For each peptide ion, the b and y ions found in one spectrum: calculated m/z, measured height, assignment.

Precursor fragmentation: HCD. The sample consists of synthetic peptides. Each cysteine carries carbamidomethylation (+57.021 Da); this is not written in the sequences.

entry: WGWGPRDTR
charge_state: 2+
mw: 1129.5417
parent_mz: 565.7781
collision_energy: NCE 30
moz: [175.119, 244.108, 276.167, 351.188, 391.194, 430.187, 444.228, 472.738, 487.209, 701.369, 740.363, 855.390, 956.437]
ab: [47, 16, 999, 8, 7, 2, 16, 12, 10, 3, 7, 757, 11]
annotation: ["y1", "b2", "y2", "y6 2+", "y3", "b3", "y7 2+", "y8 2+", "b4", "y6", "b6", "b7", "b8"]

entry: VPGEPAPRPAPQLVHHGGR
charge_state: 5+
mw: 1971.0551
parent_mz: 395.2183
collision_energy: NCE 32
moz: [175.119, 197.128, 213.614, 232.140, 259.149, 282.143, 289.162, 331.678, 334.186, 383.193, 388.220, 402.722, 426.221, 442.250, 451.248, 452.249, 474.601, 480.245, 486.767, 498.280, 500.775, 530.631, 535.293, 551.282, 563.280, 584.820, 592.652, 662.348, 705.399, 711.397, 746.916, 775.432, 795.442, 903.491]
ab: [67, 94, 305, 29, 10, 692, 483, 224, 9, 404, 249, 28, 999, 11, 11, 74, 163, 99, 245, 11, 57, 208, 39, 11, 544, 28, 40, 141, 40, 79, 48, 43, 100, 50]
annotation: ["y1", "b2", "y4 2+", "y2", "y7 3+", "y5 2+", "y3", "y6 2+", "y9 3+", "b4", "y7 2+", "b8 2+", "y4", "y12 3+", "b9 2+", "y8 2+", "y13 3+", "b5", "b10 2+", "y14 3+", "y9 2+", "y15 3+", "b11 2+", "b6", "y5", "y11 2+", "y17 3+", "y6", "b14 2+", "y13 2+", "y14 2+", "y7", "y15 2+", "y8"]

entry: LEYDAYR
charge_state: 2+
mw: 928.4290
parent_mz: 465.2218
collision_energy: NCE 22
moz: [175.119, 243.134, 338.182, 344.158, 406.197, 408.680, 409.219, 521.224, 524.246, 592.261, 687.310, 816.352]
ab: [17, 568, 23, 49, 19, 7, 81, 8, 146, 3, 999, 173]
annotation: ["y1", "b2", "y2", "y5 2+", "b3", "y6 2+", "y3", "b4", "y4", "b5", "y5", "y6"]

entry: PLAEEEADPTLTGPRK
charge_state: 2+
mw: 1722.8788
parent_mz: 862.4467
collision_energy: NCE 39
moz: [147.113, 211.144, 282.181, 400.267, 411.224, 435.264, 457.288, 540.266, 558.336, 669.309, 671.420, 772.468, 855.373, 869.520, 984.547, 1055.584, 1184.627, 1313.670, 1442.712, 1513.749, 1626.833]
ab: [9, 395, 196, 26, 87, 14, 61, 33, 59, 19, 37, 20, 16, 999, 51, 71, 52, 53, 35, 63, 11]
annotation: ["y1", "b2", "b3", "y3", "b4", "y8 2+", "y4", "b5", "y5", "b6", "y6", "y7", "b8", "y8", "y9", "y10", "y11", "y12", "y13", "y14", "y15"]

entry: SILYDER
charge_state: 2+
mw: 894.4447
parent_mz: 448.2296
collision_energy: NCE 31
moz: [175.119, 201.123, 291.630, 304.162, 314.207, 348.172, 419.188, 582.252, 695.336, 808.420]
ab: [137, 275, 4, 729, 21, 14, 146, 385, 999, 8]
annotation: ["y1", "b2", "y4 2+", "y2", "b3", "y5 2+", "y3", "y4", "y5", "y6"]